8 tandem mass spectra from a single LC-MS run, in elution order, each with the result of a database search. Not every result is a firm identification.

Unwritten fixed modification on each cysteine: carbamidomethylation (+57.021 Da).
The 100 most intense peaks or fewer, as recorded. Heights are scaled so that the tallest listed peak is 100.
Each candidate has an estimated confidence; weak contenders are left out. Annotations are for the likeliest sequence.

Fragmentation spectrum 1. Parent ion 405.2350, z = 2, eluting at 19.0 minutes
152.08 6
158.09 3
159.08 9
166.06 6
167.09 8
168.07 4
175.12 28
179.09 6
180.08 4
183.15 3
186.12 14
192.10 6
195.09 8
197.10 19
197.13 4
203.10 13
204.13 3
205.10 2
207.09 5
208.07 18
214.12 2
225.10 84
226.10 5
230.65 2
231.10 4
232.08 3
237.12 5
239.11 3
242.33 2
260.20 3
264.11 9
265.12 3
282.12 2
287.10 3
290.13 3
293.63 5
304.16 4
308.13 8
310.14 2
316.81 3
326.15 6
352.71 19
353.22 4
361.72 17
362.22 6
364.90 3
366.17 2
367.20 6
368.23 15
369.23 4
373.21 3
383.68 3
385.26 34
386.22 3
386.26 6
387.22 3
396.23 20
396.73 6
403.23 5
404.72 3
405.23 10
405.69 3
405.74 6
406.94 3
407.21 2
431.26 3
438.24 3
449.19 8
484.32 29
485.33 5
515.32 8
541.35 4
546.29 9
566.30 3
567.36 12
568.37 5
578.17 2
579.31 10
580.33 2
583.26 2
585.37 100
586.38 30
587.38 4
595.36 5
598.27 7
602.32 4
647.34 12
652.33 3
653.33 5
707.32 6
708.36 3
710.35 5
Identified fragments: 175.12 [y1]; 385.26 [y3]; 484.32 [y4]; 585.37 [y5]; 361.72 [y6²⁺]; 225.10 [b2]; 326.15 [b3]; 158.09 [y1-NH3]; 368.23 [y3-NH3]; 567.36 [y5-H2O]; 352.71 [y6-H2O²⁺]; 207.09 [b2-H2O]; 308.13 [b3-H2O]; 197.10 [a2]; 396.23 [parent-H2O²⁺]; 405.23 [parent²⁺]; 197.13 [int VP]; 239.11 [int HT]; 226.10 [b2 iso1]; 353.22 [y6-H2O²⁺ iso1]; 362.22 [y6²⁺ iso1]; 369.23 [y3-NH3 iso1]; 386.26 [y3 iso1]; 396.73 [parent-H2O²⁺ iso1]; 485.33 [y4 iso1]; 586.38 [y5 iso1]; 587.38 [y5 iso2]
Match: SHTVPIR 98%
Organism: Aquifex aeolicus

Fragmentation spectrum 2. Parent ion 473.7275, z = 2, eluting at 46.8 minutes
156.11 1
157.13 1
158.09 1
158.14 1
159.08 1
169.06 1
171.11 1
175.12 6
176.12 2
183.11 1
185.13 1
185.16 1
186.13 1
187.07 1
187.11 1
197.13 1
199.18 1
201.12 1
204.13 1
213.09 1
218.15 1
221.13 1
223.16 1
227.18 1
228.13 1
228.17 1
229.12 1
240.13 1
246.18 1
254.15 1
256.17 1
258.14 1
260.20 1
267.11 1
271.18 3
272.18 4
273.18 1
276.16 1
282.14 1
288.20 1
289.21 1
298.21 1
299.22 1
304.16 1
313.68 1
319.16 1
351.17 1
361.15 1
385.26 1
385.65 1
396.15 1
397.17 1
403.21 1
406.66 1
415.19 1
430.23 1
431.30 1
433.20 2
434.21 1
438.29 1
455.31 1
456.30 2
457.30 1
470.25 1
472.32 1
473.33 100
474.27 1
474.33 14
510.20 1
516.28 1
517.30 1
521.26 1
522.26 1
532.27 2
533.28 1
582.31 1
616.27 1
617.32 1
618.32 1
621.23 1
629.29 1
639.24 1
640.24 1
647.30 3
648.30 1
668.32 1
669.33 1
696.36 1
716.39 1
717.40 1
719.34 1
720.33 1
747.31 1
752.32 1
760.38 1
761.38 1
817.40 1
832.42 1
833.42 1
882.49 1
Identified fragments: 175.12 [y1]; 304.16 [y2]; 433.20 [y3]; 532.27 [y4]; 647.30 [y5]; 760.38 [y6]; 817.40 [y7]; 187.07 [b2]; 158.09 [y1-NH3]; 415.19 [y3-H2O]; 629.29 [y5-H2O]; 169.06 [b2-H2O]; 282.14 [b3-H2O]; 397.17 [b4-H2O]; 159.08 [a2]; 176.12 [y1 iso1]; 434.21 [y3 iso1]; 533.28 [y4 iso1]; 648.30 [y5 iso1]
Match: EGLDVEER 99%
Organism: Aquifex aeolicus

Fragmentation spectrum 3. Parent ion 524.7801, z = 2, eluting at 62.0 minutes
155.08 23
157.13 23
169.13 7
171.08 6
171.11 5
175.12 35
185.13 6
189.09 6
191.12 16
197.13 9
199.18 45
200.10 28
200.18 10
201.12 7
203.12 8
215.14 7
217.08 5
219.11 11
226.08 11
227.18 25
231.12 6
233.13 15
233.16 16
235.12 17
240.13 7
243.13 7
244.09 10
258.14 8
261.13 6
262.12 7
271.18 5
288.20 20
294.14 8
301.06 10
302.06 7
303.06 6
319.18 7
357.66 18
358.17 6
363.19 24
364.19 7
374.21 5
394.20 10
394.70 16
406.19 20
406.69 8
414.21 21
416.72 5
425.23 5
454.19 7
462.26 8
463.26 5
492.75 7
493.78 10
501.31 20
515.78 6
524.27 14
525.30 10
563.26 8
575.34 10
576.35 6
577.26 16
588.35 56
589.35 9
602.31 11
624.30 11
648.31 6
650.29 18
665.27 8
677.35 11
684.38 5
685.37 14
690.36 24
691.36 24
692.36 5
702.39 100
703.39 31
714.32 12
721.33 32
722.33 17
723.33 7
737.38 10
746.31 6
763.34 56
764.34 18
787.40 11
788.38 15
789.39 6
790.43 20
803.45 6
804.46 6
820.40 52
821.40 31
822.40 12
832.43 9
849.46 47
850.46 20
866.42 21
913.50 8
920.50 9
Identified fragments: 175.12 [y1]; 288.20 [y2]; 501.31 [y4]; 588.35 [y5]; 702.39 [y6]; 849.46 [y7]; 425.23 [y7²⁺]; 920.50 [y8]; 200.10 [b3]; 271.18 [y2-NH3]; 684.38 [y6-H2O]; 685.37 [y6-NH3]; 832.43 [y7-NH3]; 416.72 [y7-NH3²⁺]; 515.78 [parent-H2O²⁺]; 589.35 [y5 iso1]; 703.39 [y6 iso1]; 850.46 [y7 iso1]
Match: AGAFNSNVIR 99%
Organism: Aquifex aeolicus

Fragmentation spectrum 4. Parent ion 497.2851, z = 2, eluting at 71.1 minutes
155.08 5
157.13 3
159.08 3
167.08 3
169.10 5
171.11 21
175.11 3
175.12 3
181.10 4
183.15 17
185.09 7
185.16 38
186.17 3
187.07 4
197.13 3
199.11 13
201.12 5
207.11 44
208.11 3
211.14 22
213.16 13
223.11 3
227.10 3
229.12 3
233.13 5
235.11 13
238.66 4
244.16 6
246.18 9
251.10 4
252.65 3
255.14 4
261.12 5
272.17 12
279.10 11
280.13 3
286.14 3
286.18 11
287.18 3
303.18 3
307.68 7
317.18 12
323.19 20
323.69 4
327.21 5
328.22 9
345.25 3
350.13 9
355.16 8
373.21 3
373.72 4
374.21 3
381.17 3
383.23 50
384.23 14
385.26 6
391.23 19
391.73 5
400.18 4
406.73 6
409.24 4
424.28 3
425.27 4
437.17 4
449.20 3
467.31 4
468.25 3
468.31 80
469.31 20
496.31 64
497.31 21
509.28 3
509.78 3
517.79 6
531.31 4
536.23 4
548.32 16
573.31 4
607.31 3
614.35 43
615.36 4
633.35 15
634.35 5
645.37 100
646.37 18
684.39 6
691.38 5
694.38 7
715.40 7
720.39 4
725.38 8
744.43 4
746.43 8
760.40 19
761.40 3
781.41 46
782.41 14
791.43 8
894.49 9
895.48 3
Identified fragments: 246.18 [y2]; 345.25 [y3]; 531.31 [y5]; 694.38 [y6]; 781.41 [y7]; 894.49 [y8]; 213.16 [b2]; 185.16 [a2]; 186.17 [a2 iso1]; 782.41 [y7 iso1]
Match: VLSYGEVVK 85%
Organism: Aquifex aeolicus

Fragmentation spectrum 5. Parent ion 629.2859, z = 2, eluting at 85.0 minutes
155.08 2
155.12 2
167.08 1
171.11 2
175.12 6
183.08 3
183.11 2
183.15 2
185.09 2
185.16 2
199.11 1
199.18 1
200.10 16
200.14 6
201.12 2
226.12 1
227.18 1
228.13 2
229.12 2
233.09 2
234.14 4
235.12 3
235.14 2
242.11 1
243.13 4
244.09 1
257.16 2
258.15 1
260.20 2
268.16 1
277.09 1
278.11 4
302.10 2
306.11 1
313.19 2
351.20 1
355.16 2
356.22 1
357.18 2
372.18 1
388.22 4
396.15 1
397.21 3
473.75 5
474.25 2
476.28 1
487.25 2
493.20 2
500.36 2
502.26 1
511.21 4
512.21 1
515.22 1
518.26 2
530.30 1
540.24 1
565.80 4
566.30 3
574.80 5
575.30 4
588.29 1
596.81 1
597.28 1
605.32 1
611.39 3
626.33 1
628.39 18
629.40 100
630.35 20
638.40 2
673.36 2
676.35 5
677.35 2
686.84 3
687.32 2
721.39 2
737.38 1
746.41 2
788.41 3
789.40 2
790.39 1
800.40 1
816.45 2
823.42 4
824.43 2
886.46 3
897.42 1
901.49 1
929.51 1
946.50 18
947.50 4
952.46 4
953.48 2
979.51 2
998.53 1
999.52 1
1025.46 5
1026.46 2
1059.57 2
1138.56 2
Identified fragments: 234.14 [y2]; 476.28 [y4]; 605.32 [y5]; 676.35 [y6]; 823.42 [y7]; 952.46 [y8]; 306.11 [b3]; 588.29 [y5-NH3]; 242.11 [b3-CH4SO]; 278.11 [a3]; 677.35 [y6 iso1]; 824.43 [y7 iso1]
Match: GTM[+15.9949]EFAEEISK 80%

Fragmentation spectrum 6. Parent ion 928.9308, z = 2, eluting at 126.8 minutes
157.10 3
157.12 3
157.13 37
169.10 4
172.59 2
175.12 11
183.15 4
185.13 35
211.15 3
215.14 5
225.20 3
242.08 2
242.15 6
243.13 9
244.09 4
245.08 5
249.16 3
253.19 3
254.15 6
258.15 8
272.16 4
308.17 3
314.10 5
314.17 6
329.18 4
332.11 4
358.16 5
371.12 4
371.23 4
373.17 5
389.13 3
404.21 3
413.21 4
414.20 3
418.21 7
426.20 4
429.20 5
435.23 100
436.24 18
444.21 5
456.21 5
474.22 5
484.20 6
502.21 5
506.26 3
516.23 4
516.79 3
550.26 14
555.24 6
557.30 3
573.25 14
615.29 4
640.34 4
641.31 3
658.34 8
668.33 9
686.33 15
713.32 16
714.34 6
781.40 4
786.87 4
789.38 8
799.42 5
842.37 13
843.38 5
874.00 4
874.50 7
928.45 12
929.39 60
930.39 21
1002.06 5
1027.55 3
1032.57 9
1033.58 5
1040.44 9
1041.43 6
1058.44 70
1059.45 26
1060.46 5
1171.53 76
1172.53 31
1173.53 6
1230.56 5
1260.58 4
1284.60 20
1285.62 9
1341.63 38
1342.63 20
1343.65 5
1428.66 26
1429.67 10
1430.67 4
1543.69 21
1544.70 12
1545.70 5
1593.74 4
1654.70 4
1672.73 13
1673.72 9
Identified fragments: 175.12 [y1]; 435.23 [y3]; 550.26 [y4]; 713.32 [y5]; 842.37 [y6]; 1058.44 [y8]; 1171.53 [y9]; 1284.60 [y10]; 1341.63 [y11]; 1428.66 [y12]; 1543.69 [y13]; 1672.73 [y14]; 185.13 [b2]; 314.17 [b3]; 429.20 [b4]; 516.23 [b5]; 573.25 [b6]; 686.33 [b7]; 799.42 [b8]; 418.21 [y3-NH3]; 1040.44 [y8-H2O]; 555.24 [b6-H2O]; 668.33 [b7-H2O]; 781.40 [b8-H2O]; 157.13 [a2]; 658.34 [a7]; 215.14 [int LE-CO]; 243.13 [int LE]; 245.08 [int ED]; 258.15 [int SGL]; 314.10 [int EDS-H2O]; 332.11 [int EDS]; 358.16 [int LED]; 371.23 [int SGLL]; 373.17 [int DSGL]; 436.24 [y3 iso1]; 843.38 [y6 iso1]; 1059.45 [y8 iso1]; 1172.53 [y9 iso1]; 1173.53 [y9 iso2]; 1342.63 [y11 iso1]; 1429.67 [y12 iso1]; 1430.67 [y12 iso2]; 1544.70 [y13 iso1]; 1545.70 [y13 iso2]; 1673.72 [y14 iso1]
Match: ALEDSGLLESEYDPYR 99%
Organism: Aquifex aeolicus

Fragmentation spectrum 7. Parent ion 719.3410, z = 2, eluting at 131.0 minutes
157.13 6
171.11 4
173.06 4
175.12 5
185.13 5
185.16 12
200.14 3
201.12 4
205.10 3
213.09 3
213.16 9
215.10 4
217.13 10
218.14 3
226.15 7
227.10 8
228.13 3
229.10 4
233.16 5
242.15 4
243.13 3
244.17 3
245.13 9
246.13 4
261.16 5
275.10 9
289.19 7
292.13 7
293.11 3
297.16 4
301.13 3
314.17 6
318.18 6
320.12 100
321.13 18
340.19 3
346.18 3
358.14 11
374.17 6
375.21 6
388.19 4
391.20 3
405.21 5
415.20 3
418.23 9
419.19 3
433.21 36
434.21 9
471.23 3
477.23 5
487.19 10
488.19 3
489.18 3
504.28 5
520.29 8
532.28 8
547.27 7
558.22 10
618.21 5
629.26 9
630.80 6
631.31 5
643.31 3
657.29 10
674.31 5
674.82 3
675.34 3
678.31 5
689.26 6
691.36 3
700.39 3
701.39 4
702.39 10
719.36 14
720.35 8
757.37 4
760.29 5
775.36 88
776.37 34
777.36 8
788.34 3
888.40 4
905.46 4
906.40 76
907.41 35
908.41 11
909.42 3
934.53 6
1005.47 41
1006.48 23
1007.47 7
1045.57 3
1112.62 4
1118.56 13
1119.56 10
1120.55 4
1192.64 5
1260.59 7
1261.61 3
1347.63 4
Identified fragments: 289.19 [y3]; 418.23 [y4]; 547.27 [y5]; 678.31 [y6]; 775.36 [y7]; 388.19 [y7²⁺]; 906.40 [y8]; 1005.47 [y9]; 1118.56 [y10]; 173.06 [b2]; 320.12 [b3]; 433.21 [b4]; 532.28 [b5]; 200.14 [y2-H2O]; 201.12 [y2-NH3]; 888.40 [y8-H2O]; 415.20 [b4-H2O]; 292.13 [a3]; 405.21 [a4]; 504.28 [a5]; 185.16 [int LV-CO]; 205.10 [int GF]; 213.16 [int LV]; 229.10 [int MP]; 233.16 [int FL-CO]; 261.16 [int FL]; 318.18 [int GFL]; 358.14 [int PME]; 487.19 [int PMEE]; 489.18 [int MPME]; 558.22 [int PMEEA]; 629.26 [int PMEEAA]; 321.13 [b3 iso1]; 434.21 [b4 iso1]; 488.19 [int PMEE iso1]; 776.37 [y7 iso1]; 777.36 [y7 iso2]; 907.41 [y8 iso1]; 908.41 [y8 iso2]; 909.42 [y8 iso3]; 1006.48 [y9 iso1]; 1007.47 [y9 iso2]; 1119.56 [y10 iso1]
Match: DGFLVMPMEEAAK 99%
Organism: Aquifex aeolicus

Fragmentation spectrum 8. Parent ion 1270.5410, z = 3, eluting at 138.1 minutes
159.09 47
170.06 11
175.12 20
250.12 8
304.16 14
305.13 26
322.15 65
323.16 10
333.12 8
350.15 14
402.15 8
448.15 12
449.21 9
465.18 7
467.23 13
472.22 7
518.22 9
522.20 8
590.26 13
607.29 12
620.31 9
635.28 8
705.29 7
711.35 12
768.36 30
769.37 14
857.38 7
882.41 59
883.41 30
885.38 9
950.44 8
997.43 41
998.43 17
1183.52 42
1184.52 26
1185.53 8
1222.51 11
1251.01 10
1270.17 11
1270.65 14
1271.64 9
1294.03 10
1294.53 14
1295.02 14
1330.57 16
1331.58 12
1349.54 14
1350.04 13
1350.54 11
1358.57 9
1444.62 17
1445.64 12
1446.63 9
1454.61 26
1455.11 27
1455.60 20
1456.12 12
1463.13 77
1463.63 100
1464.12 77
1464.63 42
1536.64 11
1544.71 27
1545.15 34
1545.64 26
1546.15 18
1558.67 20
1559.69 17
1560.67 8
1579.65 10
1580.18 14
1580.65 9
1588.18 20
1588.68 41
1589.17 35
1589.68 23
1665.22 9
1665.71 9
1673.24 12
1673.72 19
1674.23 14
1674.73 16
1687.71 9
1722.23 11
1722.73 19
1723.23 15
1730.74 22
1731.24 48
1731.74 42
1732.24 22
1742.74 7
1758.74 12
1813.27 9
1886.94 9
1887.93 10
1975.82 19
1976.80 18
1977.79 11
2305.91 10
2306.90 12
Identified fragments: 175.12 [y1]; 304.16 [y2]; 467.23 [y3]; 711.35 [y5]; 768.36 [y6]; 882.41 [y7]; 997.43 [y8]; 1183.52 [y9]; 1330.57 [y10]; 1444.62 [y11]; 1558.67 [y12]; 1687.71 [y13]; 1758.74 [y14]; 1975.82 [y16]; 2305.91 [y19]; 1294.03 [y22²⁺]; 1463.13 [y25²⁺]; 1588.18 [y27²⁺]; 1673.24 [y29²⁺]; 1730.74 [y30²⁺]; 350.15 [b2]; 465.18 [b3]; 522.20 [b4]; 635.28 [b5]; 885.38 [b7]; 449.21 [y3-H2O]; 1349.54 [y23-NH3²⁺]; 1454.61 [y25-NH3²⁺]; 1579.65 [y27-NH3²⁺]; 1722.23 [y30-NH3²⁺]; 448.15 [b3-NH3]; 705.29 [b6-NH3]; 1544.71 [b14-NH3]; 322.15 [a2]; 607.29 [a5]; 857.38 [a7]; 620.31 [int PIQSGH]; 159.09 [imm(W)]; 323.16 [a2 iso1]; 769.37 [y6 iso1]; 883.41 [y7 iso1]; 998.43 [y8 iso1]; 1184.52 [y9 iso1]; 1185.53 [y9 iso2]; 1294.53 [y22²⁺ iso1]; 1295.02 [y22²⁺ iso2]; 1331.58 [y10 iso1]; 1350.04 [y23-NH3²⁺ iso1]; 1350.54 [y23-NH3²⁺ iso2]; 1455.11 [y25-NH3²⁺ iso1]; 1463.63 [y25²⁺ iso1]; 1464.12 [y25²⁺ iso2]; 1464.63 [y25²⁺ iso3]; 1588.68 [y27²⁺ iso1]; 1589.17 [y27²⁺ iso2]; 1589.68 [y27²⁺ iso3]; 1722.73 [y30-NH3²⁺ iso1]; 1723.23 [y30-NH3²⁺ iso2]; 1731.24 [y30²⁺ iso1]; 1731.74 [y30²⁺ iso2]; 1732.24 [y30²⁺ iso3]; 2306.90 [y19 iso1]
Match: WYN[+0.9840]GLSYPIQSGHGCIGCAENNFWDNGPFYER 99%
Organism: Aquifex aeolicus

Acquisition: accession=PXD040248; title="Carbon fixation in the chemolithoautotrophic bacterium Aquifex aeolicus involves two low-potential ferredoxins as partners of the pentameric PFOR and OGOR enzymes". Biological source: Aquifex aeolicus. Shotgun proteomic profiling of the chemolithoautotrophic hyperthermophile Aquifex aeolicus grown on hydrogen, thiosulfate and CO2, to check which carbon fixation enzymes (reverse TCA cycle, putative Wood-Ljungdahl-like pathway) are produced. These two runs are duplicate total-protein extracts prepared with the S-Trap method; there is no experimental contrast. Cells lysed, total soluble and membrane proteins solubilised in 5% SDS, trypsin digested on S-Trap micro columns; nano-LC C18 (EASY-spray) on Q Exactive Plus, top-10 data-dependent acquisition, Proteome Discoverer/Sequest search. Experimental condition: strain: VF5; material: cells; medium: SME mineral medium with thiosulfate under H2/CO2; time: late exponential phase; extract: total protein extract (5% SDS), S-Trap digestion. Cleaved with trypsin. Fragment ions were generated by HCD.